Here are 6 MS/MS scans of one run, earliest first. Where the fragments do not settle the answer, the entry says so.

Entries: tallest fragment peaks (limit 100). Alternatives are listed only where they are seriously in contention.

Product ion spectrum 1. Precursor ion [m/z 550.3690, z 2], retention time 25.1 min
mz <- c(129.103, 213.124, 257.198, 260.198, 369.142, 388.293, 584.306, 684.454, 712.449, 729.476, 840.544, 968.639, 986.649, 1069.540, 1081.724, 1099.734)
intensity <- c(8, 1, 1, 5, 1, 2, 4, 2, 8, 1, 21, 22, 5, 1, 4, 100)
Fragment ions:
y2 260.20
y3 388.29
a6 684.45
b6 712.45
b7 840.54
b8 968.64
prec 1099.73
Likeliest peptide: KRSQLVKKL (prob. 0.85)
Matched intensity: 85%; Bond coverage: 3 of 8; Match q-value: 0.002

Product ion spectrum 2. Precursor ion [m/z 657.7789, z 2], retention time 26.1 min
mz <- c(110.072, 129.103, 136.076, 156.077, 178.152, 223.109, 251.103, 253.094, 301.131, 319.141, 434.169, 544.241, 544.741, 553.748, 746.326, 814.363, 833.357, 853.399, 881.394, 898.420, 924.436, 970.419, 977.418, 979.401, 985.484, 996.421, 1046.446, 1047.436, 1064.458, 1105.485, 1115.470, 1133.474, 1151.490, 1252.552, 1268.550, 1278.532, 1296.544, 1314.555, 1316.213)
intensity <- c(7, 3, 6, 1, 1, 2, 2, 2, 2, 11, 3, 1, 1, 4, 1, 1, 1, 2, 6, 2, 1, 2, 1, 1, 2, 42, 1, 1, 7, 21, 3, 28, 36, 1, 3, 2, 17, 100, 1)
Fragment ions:
immonium H 110.07
immonium Y 136.08
a2 223.11
b2 251.10
internal HD 253.09
y2-H2O 301.13
y2 319.14
y3 434.17
y6 814.36
a7 853.40
b7 881.39
y7 977.42
b8-NH3 979.40
b8 996.42
y8-H2O 1046.45
y8-NH3 1047.44
y8 1064.46
a9 1105.49
b9-H2O 1115.47
b9 1133.47
y9 1151.49
prec 1314.56
Likeliest peptide: YSSYRSHDHY (prob. 0.99)
Matched intensity: 86%; Bond coverage: 7 of 9; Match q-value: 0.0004

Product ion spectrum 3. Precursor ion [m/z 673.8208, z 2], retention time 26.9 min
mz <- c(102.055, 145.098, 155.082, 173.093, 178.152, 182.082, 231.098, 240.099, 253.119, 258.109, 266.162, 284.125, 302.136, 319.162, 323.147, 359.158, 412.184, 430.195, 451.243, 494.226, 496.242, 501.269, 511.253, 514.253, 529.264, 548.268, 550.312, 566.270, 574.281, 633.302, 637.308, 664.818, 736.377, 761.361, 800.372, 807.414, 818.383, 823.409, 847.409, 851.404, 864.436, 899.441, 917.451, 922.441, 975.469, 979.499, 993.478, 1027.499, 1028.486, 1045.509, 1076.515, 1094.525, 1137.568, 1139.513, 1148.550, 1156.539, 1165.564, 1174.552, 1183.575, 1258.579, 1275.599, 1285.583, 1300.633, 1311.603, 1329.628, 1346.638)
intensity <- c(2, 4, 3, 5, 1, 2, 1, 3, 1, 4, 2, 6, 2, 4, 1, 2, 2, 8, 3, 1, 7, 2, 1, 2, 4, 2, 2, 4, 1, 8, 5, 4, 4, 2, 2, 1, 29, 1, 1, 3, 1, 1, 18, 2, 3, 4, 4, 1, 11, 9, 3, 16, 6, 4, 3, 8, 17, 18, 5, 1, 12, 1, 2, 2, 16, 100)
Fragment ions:
immonium E 102.06
a2 145.10
b2-H2O 155.08
b2 173.09
y1 182.08
internal TE 231.10
internal EQ-H2O 240.10
y2 253.12
internal EQ 258.11
internal HK 266.16
b3-H2O 284.13
b3 302.14
internal GQH 323.15
internal TEQ 359.16
b4-H2O 412.18
b4 430.20
internal GQHK 451.24
y4 496.24
a5 501.27
b5-H2O 511.25
y9-H2O(2+) 514.25
b5 529.26
b11-H2O(2+) 574.28
y5 633.30
prec-H2O(2+) 664.82
y6 761.36
y7-H2O 800.37
y7 818.38
a8 823.41
b8 851.40
y8-H2O 899.44
y8 917.45
b9 979.50
y9-H2O 1027.50
y9-NH3 1028.49
y9 1045.51
b10-H2O 1076.52
b10 1094.53
a11 1137.57
y10-H2O 1156.54
b11 1165.56
y10 1174.55
y11-NH3 1258.58
y11 1275.60
prec 1346.64
Likeliest peptide: ATEQVGQHKDAY (prob. 0.99)
Matched intensity: 84%; Bond coverage: 11 of 11; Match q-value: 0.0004

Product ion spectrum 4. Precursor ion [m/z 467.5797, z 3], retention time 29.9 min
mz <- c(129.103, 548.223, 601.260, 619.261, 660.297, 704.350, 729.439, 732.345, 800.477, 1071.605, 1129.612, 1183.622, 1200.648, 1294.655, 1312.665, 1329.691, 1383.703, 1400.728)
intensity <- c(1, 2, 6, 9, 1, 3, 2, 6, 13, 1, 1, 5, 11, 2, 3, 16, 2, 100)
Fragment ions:
b5 601.26
y7 800.48
y9 1071.61
y10-NH3 1183.62
y10 1200.65
b11-NH3 1294.66
y11-NH3 1312.67
y11 1329.69
prec 1400.73
Likeliest peptide: AEERDVGRLREA (prob. 0.90)
Matched intensity: 85%; Bond coverage: 4 of 11; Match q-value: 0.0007

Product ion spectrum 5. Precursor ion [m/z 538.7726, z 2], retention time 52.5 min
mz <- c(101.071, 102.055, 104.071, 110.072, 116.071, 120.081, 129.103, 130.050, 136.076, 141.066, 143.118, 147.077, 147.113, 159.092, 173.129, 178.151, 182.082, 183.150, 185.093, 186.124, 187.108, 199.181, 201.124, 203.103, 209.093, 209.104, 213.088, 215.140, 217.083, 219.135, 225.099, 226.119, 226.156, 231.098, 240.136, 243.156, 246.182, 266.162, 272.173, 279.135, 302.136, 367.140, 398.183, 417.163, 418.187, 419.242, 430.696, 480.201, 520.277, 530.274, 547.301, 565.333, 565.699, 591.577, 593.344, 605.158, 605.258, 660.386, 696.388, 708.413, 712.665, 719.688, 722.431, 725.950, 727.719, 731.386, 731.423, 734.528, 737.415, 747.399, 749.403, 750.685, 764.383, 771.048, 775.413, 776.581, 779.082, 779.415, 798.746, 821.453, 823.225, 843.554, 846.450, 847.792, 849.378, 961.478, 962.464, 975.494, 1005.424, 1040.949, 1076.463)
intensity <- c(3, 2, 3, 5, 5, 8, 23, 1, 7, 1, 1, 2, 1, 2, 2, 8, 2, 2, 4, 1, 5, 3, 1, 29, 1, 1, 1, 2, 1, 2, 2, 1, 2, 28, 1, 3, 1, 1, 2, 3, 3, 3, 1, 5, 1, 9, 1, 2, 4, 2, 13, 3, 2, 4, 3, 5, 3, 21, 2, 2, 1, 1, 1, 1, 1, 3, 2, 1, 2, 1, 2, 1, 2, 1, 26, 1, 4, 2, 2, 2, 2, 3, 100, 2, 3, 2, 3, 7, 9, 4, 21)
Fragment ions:
immonium Q 101.07
immonium E 102.06
y1 116.07
immonium F 120.08
a2 203.10
b2-H2O 213.09
b2 231.10
y2 272.17
b3 302.14
b4 417.16
y3 419.24
y4-NH3 530.27
y4 547.30
y5 660.39
y6 775.41
y7 846.45
b8 961.48
y8 975.49
Likeliest peptide: TEADLQFRP (prob. 0.99)
Matched intensity: 56%; Bond coverage: 8 of 8; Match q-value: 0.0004

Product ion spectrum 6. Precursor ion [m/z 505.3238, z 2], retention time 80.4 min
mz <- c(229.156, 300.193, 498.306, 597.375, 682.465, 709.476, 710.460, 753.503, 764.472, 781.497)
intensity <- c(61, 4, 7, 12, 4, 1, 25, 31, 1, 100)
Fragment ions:
y2 229.16
y3 300.19
b4 498.31
b5 597.38
a6 682.47
b6 710.46
a7 753.50
b7-NH3 764.47
b7 781.50
Likeliest peptide: VELRVLALP (prob. 0.80) or VELVRALPL (prob. 0.05)
The fragments do not clearly separate these candidates.

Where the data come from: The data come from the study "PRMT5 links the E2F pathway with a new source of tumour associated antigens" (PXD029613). Sampled organism(s): Homo sapiens. The peptides were analyzed without enzymatic digestion. Acquisition was done on Orbitrap Fusion Lumos.